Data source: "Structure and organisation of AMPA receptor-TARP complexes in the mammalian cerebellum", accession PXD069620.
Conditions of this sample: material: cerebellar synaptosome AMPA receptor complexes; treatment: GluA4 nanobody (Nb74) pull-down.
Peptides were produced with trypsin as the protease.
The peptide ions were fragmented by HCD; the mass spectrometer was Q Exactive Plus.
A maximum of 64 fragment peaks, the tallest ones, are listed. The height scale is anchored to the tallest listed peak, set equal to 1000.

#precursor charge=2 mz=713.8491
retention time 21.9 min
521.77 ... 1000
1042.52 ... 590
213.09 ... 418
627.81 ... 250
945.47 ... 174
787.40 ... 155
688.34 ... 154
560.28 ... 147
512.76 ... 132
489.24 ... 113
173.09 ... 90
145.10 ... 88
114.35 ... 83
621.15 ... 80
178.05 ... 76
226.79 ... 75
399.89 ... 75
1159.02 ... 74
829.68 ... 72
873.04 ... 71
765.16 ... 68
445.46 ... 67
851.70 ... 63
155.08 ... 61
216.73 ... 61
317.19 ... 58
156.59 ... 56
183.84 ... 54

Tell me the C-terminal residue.
The residue is arginine (R).

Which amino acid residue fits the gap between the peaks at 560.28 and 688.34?
A difference of 128.06 is observed; it matches glutamine (Q), residue mass 128.06.

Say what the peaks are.
317.19 (y3), 489.24 (y5), 560.28 (y6), 688.34 (y7), 787.40 (y8), 945.47 (y10), 1042.52 (y11), 521.77 (y11^2), 627.81 (y13^2), 173.09 (b2), 512.76 (y11-H2O^2), 155.08 (b2-H2O), 145.10 (a2), 213.09 (int. PD)

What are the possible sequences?
* TAPDPGTVQAGDAAR	0.99